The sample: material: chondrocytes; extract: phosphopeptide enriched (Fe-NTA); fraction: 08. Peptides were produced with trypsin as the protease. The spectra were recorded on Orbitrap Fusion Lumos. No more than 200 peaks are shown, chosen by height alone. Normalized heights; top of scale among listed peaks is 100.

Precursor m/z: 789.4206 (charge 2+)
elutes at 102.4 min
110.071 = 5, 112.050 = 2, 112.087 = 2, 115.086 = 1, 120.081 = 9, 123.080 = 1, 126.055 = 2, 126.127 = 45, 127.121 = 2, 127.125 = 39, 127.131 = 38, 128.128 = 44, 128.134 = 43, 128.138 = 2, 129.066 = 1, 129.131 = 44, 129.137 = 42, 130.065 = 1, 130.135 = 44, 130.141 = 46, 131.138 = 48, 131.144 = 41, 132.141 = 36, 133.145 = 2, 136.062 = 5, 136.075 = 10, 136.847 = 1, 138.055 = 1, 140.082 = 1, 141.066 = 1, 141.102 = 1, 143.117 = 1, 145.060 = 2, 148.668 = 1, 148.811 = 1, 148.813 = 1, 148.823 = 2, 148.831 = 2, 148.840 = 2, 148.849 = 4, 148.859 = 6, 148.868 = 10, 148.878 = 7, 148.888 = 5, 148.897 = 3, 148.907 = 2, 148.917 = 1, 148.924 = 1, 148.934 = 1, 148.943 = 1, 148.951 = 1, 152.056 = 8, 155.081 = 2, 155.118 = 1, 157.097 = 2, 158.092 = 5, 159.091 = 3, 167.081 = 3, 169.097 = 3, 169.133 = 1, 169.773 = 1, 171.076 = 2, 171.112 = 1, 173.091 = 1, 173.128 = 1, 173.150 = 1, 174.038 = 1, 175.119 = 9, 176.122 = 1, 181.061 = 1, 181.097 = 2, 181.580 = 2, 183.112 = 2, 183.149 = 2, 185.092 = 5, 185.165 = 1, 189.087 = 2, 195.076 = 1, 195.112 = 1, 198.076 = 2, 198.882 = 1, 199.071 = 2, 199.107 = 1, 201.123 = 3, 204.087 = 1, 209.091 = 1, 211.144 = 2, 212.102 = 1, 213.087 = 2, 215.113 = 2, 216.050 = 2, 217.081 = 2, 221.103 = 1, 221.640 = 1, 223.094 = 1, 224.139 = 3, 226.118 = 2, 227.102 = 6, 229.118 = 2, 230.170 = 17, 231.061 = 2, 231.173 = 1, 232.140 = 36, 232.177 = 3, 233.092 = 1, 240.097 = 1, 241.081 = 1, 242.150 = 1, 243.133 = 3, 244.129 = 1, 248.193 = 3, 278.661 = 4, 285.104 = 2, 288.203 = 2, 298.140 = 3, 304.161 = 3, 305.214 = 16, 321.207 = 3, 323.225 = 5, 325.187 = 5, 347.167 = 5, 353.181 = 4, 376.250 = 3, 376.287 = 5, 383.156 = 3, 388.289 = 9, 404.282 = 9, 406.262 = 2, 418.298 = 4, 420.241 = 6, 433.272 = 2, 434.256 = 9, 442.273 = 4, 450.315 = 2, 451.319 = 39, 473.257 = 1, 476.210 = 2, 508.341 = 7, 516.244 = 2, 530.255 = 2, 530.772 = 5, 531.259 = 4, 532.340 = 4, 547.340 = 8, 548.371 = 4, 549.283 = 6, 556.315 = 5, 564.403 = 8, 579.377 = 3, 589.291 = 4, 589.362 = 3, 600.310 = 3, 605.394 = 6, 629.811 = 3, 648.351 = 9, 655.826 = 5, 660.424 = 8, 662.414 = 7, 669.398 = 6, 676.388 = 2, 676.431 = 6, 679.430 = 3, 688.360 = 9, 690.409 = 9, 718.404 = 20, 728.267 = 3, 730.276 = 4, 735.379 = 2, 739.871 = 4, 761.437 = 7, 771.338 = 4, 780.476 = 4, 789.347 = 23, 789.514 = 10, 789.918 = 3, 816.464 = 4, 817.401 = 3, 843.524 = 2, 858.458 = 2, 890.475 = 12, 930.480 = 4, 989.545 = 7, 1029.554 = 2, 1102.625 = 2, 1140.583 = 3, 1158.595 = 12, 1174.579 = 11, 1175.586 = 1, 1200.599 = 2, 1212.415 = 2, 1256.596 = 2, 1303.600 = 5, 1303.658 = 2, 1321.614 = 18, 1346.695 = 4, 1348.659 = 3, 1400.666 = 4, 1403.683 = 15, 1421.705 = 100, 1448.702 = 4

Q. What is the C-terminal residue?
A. It is arginine (R).

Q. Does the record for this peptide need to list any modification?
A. Yes, the following: a TMTpro tag on the N-terminus.

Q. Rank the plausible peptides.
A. (+304.21)-DEVLEVLEDGR, secure

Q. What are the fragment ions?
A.
y1 175.119
y2 232.140
y3 347.167
y4 476.210
y5 589.291
y6 688.360
y7 817.401
y8 930.480
y9 1029.554
y10 1158.595
b1 420.241
b2 549.283
b3 648.351
b4 761.437
b5 890.475
b6 989.545
b7 1102.625
b9 1346.695
y1-17 158.092
y2-17 215.113
y10-18 1140.583
imm(R-17) 112.087
cleaved tag 305.214
reporter 126.127
reporter 127.121
reporter 127.125
reporter 127.131
reporter 128.128
reporter 128.134
reporter 128.138
reporter 129.131
reporter 129.137
reporter 130.135
reporter 130.141
reporter 131.138
reporter 131.144
reporter 132.141
reporter 133.145
y1 iso1 176.122

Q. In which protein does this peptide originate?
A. Epidermal growth factor receptor kinase substrate 8-like protein 2 (Eps8l2, Q99K30), residues 519 to 529.